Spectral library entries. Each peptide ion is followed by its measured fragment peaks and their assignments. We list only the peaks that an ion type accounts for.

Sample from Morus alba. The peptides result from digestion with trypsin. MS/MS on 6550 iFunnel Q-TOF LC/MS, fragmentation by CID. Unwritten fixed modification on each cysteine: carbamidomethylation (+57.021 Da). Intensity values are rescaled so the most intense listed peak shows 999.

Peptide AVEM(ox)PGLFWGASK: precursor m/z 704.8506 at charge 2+
962.51 <999> [y9]
447.19 <720> [b4]
695.36 <523> [y6]
619.80 <488> [y11^2]
171.11 <420> [b2]
143.12 <348> [a2]
548.28 <243> [y5]
555.27 <219> [y10^2]
72.08 <208> [V immonium]
234.14 <203> [y2]
696.35 <202> [parent-NH3^2]
86.09 <166> [L/I immonium]
695.83 <163> [parent-H2O^2]
129.10 <130> [y1-H2O]
865.45 <125> [y8]
376.15 <125> [internal VEM(ox)]
1238.57 <109> [y11]
159.09 <105> [W immonium]
P(correct): 99%

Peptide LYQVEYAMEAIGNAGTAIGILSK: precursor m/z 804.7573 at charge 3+
86.09 <999> [L/I immonium]
347.23 <386> [y3]
104.05 <327> [M immonium]
859.52 <268> [y9]
1101.62 <266> [y12]
101.07 <217> [Q immonium]
405.21 <214> [b3]
517.33 <212> [y5]
249.16 <187> [a2]
630.41 <177> [y6]
234.14 <107> [y2]
504.27 <107> [b4]
332.13 <106> [internal AME]
1127.52 <103> [b9]
277.15 <98> [b2]
102.05 <86> [E immonium]
868.42 <85> [b7 13C]
476.28 <83> [a4]
72.08 <83> [V immonium]
867.42 <82> [b7]
1198.55 <81> [b10]
129.10 <75> [y1-H2O]
998.45 <73> [b8]
930.56 <71> [y10]
796.40 <70> [b6]
P(correct): 99%

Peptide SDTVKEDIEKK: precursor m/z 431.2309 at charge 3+
86.09 <999> [L/I immonium]
425.23 <947> [parent-H2O^3]
203.07 <816> [b2]
545.31 <715> [y9^2]
175.07 <471> [a2]
129.10 <393> [y1-H2O]
425.56 <296> [parent-NH3^3]
494.78 <159> [y8^2]
517.34 <158> [y4]
445.76 <158> [y7^2 13C]
445.25 <153> [y7^2]
275.21 <144> [y2]
60.04 <140> [a1]
594.31 <97> [y10-NH3^2]
259.17 <84> [y4^2]
602.83 <66> [y10^2]
P(correct): 99%

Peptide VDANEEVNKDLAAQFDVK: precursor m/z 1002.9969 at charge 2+
246.18 <999> [y2]
895.95 <807> [y16^2]
994.47 <790> [parent-NH3^2]
636.34 <448> [y5]
880.42 <344> [b16^2]
508.27 <323> [y4]
999.46 <300> [b9]
891.48 <299> [y8]
286.14 <245> [b3]
361.20 <219> [y3]
129.10 <206> [y1-H2O]
707.36 <206> [y6]
1006.52 <167> [y9]
1644.75 <151> [b15]
P(correct): 99%